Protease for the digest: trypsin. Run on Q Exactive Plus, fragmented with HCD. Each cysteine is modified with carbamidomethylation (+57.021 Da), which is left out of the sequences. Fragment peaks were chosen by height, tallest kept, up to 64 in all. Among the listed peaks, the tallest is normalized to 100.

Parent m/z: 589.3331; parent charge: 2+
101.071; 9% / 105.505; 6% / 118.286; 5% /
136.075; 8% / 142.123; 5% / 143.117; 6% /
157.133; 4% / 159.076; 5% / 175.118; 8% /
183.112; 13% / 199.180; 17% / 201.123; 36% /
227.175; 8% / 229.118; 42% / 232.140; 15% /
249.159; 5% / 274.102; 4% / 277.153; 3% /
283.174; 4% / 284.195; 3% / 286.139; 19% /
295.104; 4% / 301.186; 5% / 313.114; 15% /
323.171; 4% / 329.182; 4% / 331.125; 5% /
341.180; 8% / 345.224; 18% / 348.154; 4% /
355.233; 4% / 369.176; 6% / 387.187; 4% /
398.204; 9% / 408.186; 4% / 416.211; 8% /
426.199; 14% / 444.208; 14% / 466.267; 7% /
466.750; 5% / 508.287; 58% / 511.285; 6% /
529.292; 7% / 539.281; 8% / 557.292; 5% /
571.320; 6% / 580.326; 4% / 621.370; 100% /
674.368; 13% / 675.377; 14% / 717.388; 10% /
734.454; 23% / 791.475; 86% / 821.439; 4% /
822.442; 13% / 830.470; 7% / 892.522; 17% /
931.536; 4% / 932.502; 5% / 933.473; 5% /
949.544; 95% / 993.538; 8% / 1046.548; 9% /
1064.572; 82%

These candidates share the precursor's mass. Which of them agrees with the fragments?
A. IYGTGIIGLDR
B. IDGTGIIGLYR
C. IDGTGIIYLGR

Option: C; peptide: IDGTGIIYLGR.

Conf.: secure
Labelled peaks: 175.12 y(1), 232.14 y(2), 345.22 y(3), 508.29 y(4), 621.37 y(5), 734.45 y(6), 791.48 y(7), 892.52 y(8), 949.54 y(9), 1064.57 y(10), 229.12 b(2), 286.14 b(3), 387.19 b(4), 444.21 b(5), 557.29 b(6), 931.54 y(9)-H2O, 466.27 y(9)-H2O++, 369.18 b(4)-H2O, 426.20 b(5)-H2O, 539.28 b(6)-H2O, 201.12 a(2), 416.21 a(5), 580.33 prec-H2O++, 159.08 internal GT, 199.18 internal II-CO, 227.18 internal II, 249.16 internal IY-CO, 274.10 internal DGT, 277.15 internal IY, 284.20 internal GII, 329.18 internal GTGI, 331.13 internal DGTG, 136.08 Y immonium